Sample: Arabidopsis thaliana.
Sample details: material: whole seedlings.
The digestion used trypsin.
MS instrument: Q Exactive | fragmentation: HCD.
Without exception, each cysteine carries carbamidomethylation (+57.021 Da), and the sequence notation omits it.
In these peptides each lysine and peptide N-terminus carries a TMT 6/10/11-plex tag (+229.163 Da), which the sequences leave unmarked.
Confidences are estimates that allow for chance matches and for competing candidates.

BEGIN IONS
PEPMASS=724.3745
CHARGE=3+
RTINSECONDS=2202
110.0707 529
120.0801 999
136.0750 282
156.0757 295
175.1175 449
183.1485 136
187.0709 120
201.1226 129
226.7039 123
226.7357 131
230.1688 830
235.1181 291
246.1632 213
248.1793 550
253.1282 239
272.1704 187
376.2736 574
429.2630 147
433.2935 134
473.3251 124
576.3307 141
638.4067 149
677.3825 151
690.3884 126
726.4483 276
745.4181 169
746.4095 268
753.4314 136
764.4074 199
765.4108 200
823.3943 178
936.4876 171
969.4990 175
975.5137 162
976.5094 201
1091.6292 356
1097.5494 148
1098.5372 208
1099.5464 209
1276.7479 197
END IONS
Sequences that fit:
1. QAFTSFGEVTEATVIADR - 90%
Mods: only the fixed ones
Monoisotopic mass: 2170.1109 Da
Intensity explained: 36%
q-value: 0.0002
Order not fixed by the main ion series: Q1-A2, F6-E8, T10-E11, A12-D17
Annotated peaks:
120.08 F immonium
175.12 y1
230.17 tag ion
429.26 b2
576.33 b3
677.38 b4
745.42 y7
746.41 b5-H2O
764.41 b5
975.51 y9
1097.55 b8